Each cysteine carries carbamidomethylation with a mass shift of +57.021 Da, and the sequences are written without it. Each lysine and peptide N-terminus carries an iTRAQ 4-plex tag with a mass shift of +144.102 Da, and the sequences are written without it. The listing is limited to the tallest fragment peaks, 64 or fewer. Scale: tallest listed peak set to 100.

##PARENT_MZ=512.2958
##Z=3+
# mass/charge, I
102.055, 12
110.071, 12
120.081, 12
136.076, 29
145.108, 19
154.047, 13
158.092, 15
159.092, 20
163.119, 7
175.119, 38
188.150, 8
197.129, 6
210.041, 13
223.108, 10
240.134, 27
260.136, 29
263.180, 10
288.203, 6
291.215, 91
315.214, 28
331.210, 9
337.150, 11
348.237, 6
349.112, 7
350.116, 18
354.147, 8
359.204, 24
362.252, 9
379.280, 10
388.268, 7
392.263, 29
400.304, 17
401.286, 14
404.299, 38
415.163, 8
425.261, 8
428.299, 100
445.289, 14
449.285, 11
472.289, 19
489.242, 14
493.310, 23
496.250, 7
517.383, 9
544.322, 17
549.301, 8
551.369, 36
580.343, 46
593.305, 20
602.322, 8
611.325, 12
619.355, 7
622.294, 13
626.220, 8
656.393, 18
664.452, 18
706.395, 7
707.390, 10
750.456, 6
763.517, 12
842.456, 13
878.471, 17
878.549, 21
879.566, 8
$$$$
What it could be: {"VAIPMEGLSTTK": "99%"}
Mods: only the fixed ones
Explained intensity: 36%
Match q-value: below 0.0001
Precursor neutral mass: 1533.866 Da
Residues whose order the peaks leave open: V1-A2, P4-M5, E6-G7
Fragment matches: 428.299 = b3, 291.215 = y1, 580.343 = y4, 392.263 = y2, 315.214 = b2, 493.310 = y3, 145.108 = tag ion, 656.393 = b5, 400.304 = a3, 842.456 = b7, 102.055 = imm(E), 415.163 = internal PMEG, 602.322 = y10-NH3++

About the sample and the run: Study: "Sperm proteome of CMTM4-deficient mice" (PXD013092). The sample under study is from Mus musculus. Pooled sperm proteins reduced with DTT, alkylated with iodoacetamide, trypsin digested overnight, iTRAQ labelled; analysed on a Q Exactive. Conditions of this sample: material: sperm; itraq mix: Cmtm4 knockout and wild type. Proteolytic enzyme: trypsin. Instrument: Q Exactive.